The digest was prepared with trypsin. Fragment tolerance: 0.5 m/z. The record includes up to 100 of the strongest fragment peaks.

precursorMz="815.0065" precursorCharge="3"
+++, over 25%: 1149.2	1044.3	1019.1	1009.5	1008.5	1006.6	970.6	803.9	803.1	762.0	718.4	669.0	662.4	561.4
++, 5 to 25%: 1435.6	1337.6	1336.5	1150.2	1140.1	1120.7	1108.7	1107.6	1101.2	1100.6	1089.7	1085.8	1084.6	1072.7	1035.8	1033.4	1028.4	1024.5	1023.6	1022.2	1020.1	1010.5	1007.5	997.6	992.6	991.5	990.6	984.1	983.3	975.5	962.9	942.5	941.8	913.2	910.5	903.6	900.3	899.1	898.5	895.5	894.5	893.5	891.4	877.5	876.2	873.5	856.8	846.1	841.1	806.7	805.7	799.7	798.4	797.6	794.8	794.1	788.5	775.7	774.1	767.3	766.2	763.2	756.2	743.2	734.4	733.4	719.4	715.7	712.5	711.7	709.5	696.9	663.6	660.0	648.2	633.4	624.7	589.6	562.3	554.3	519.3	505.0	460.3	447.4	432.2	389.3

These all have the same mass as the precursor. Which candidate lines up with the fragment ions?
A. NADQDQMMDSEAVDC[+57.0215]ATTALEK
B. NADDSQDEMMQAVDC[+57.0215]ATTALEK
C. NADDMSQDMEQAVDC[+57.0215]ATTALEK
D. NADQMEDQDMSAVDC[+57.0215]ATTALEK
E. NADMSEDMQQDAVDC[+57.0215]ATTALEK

E, namely NADMSEDMQQDAVDC[+57.0215]ATTALEK. The b and y ion matches total 16 for A, 17 for B, 18 for C, 20 for D and 27 for E.

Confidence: 99%
Explained peaks: 389.3 (y3), 460.3 (y4), 561.4 (y5), 662.4 (y6), 733.4 (y7), 893.5 (y8), 447.4 (y8++), 1008.5 (y9), 505.0 (y9++), 1107.6 (y10), 554.3 (y10++), 711.7 (y13++), 841.1 (y15++), 898.5 (y16++), 962.9 (y17++), 1006.6 (y18++), 432.2 (b4), 519.3 (b5), 648.2 (b6), 894.5 (b8), 633.4 (b11++), 1336.5 (b12), 669.0 (b12++), 1435.6 (b13), 718.4 (b13++), 891.4 (b16++), 992.6 (b18++), 1084.6 (b20++), 1149.2 (b21++), 1019.1 (b19-H2O++), 1140.1 (b21-H2O++), 775.7 (y14++ or b14++), 562.3 (y5 13C), 663.6 (y6 13C), 734.4 (y7 13C), 895.5 (b8 13C), 1009.5 (y9 13C), 1108.7 (y10 13C), 1337.6 (b12 13C)